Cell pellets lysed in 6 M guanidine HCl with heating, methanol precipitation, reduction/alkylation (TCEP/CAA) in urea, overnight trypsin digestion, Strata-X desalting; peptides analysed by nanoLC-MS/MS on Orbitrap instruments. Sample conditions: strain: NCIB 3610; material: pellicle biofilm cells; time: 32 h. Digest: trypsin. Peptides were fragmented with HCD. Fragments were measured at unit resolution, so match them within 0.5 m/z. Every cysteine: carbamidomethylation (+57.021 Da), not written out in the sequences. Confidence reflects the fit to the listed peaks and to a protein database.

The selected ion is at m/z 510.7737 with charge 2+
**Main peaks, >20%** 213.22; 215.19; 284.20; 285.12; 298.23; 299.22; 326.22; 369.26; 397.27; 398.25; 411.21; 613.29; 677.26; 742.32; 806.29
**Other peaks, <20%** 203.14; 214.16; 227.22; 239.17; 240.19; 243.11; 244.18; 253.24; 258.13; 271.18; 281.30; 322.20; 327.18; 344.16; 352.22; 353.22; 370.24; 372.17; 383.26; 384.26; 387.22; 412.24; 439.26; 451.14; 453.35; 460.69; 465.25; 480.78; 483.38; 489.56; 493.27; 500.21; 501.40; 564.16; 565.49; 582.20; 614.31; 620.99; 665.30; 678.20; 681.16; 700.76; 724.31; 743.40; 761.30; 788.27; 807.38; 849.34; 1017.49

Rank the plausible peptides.
- TLELLEM[+15.9949]R, probability 0.99

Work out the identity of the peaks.
322.20 (y2), 451.14 (y3), 564.16 (y4), 677.26 (y5), 806.29 (y6), 215.19 (b2), 344.16 (b3), 788.27 (y6-H2O), 439.26 (b4-H2O), 678.20 (y5 iso1), 807.38 (y6 iso1)

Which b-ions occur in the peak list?
b2 and b3.